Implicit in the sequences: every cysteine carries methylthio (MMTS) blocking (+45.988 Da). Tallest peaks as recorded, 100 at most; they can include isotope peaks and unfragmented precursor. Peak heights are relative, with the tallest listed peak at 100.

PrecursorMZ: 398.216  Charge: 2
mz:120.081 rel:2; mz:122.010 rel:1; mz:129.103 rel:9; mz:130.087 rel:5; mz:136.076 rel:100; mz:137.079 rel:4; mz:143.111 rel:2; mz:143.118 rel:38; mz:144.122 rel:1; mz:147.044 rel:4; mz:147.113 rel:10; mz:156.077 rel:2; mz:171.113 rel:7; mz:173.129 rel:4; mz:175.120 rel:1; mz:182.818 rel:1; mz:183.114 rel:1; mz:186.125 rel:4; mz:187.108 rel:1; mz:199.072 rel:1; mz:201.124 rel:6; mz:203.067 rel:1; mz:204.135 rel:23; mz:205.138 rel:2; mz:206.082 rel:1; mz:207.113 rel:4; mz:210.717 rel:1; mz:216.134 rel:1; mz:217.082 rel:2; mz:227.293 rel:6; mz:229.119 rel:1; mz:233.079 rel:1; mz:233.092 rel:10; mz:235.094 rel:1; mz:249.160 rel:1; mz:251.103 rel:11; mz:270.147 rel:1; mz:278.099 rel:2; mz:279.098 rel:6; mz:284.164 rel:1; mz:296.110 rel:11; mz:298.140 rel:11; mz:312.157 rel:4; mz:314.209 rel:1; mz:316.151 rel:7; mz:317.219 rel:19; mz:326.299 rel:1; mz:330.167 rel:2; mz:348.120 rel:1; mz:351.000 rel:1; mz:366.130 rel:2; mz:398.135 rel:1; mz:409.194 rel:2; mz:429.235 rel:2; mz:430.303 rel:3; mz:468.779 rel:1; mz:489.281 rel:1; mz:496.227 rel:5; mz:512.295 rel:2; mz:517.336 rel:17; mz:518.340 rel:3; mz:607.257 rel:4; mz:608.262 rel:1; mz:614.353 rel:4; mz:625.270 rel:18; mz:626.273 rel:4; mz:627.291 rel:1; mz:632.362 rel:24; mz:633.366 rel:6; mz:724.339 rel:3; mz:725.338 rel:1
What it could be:
1) YDSLLGK (confident)
Modified residues: none | Theoretical neutral mass: 794.4174 Da | Matched intensity: 75% | Measured neutral mass: 794.417 Da | Specificity: one end was not made by the enzyme | Residues whose order the peaks leave open: none
Fragment ions:
147.113 y1
204.135 y2
317.219 y3
430.303 y4
517.336 y5
632.362 y6
279.098 b2
366.130 b3
129.103 y1-H2O
130.087 y1-NH3
186.125 y2-H2O
187.108 y2-NH3
614.353 y6-H2O
348.120 b3-H2O
251.103 a2
143.118 internal LG-CO
171.113 internal LG
173.129 internal SL-CO
183.114 internal SL-H2O
201.124 internal SL
203.067 internal DS
298.140 internal DSL-H2O
314.209 internal SLL
316.151 internal DSL
429.235 internal DSLL
136.076 immonium Y
137.079 immonium Y iso1
144.122 internal LG-CO iso1
205.138 y2 iso1
518.340 y5 iso1
633.366 y6 iso1

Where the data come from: The sample was taken from Arabidopsis thaliana. Sample details: strain: Col-0; material: seedlings, 7-day-old; extract: streptavidin pull-down of biotinylated proteins, on-bead trypsin digest. Digestion was done with trypsin. How were the spectra acquired? On Orbitrap Exploris 480, using HCD.